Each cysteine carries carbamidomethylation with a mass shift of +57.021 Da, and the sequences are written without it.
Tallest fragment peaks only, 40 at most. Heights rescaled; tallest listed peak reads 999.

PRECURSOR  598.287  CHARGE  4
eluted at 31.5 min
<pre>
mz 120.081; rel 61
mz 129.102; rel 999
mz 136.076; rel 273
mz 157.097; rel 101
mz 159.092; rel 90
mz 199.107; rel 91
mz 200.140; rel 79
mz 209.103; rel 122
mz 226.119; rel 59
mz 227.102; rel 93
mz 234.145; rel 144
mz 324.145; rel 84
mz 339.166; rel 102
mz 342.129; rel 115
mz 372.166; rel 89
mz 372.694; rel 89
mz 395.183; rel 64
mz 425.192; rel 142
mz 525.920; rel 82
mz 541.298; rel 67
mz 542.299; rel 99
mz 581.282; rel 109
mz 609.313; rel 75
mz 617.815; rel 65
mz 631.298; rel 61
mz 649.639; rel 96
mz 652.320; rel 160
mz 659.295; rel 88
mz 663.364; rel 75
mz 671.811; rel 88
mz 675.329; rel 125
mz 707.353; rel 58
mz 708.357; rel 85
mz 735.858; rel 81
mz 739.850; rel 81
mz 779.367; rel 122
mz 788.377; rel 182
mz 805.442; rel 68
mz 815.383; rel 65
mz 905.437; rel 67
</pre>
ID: (carb)-LTWHAYPEDAENKEKETAKS
Conf.: 99%
Mods: carbamylation on the N-terminus
Monoisotopic mass: 2389.1186 Da
Matched intensity: 76%
Bonds covered: 10 of 19
Source protein: Chromobox protein homolog 5 (CBX5, P45973)
Protein positions: 172-191
Taxon: Homo sapiens
Order not shown by the fragments: T2-W3, A10-E14, K15-A18, K19-S20
Interpreted peaks:
ion	m/z
a(1)	129.10
immonium Y	136.08
b(1)	157.10
immonium W	159.09
int(PE-CO)	199.11
int(AK)	200.14
int(HA)	209.10
int(PE)	227.10
y(2)	234.15
int(WH)	324.15
int(PED)	342.13
int(HAY)	372.17
int(WHA)	395.18
int(TWH)	425.19
y(14)³⁺	525.92
b(4)	581.28
y(11)²⁺	617.82
y(17)³⁺	649.64
b(5)	652.32
y(6)	663.36
y(12)²⁺	675.33
y(13)²⁺	739.85
y(14)-H2O²⁺	779.37
y(14)²⁺	788.38
b(6)	815.38

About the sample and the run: Sample from Homo sapiens. Experimental condition: clinical group: histologically normal; time: fetal; material: testis; extract: basic reversed-phase peptide fractionation; method: basic reversed-phase fractionation, LTQ Orbitrap Elite; fraction: 22. Fragmentation method: HCD.